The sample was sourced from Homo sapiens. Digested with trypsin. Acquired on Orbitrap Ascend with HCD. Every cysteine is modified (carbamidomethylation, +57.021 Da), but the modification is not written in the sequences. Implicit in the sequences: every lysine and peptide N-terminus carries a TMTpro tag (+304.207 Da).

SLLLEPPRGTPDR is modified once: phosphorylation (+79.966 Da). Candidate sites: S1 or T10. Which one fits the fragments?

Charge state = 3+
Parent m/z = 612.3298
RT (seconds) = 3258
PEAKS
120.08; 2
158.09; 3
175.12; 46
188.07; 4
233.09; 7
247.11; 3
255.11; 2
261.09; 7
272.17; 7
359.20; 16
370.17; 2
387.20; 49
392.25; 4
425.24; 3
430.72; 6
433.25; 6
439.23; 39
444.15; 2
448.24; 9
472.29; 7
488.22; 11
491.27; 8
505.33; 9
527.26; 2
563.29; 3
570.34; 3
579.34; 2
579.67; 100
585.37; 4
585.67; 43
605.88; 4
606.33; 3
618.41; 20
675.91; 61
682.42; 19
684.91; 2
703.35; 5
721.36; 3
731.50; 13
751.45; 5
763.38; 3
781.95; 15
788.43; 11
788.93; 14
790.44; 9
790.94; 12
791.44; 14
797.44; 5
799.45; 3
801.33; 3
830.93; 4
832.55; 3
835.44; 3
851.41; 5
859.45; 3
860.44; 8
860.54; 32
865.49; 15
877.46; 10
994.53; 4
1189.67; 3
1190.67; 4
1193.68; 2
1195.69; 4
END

The modified site is T10, giving SLLLEPPRGT[+79.9663]PDR. Compatible with b3 at 618.41, b4 at 731.50 and b5 at 860.54: T10. Not compatible: S1.

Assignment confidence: 99%
Fragment matches: prec-H3PO4 3+ (579.67) | b10-H3PO4 2+ (675.91) | y3 (387.20) | y1 (175.12) | y8-H3PO4 2+ (439.23) | b5 (860.54) | b3 (618.41) | b12-H3PO4 2+ (781.95) | b4 (731.50) | y8 2+ (488.22) | y8-H3PO4 (877.46) | b2 (505.33) | b12 2+ (830.93) | b1 (392.25) | b8 2+ (605.88) | y1-NH3 (158.09) | a5 (832.55) | prec-H2O 3+ (606.33) | y5-H3PO4 (527.26) | y3-NH3 (370.17)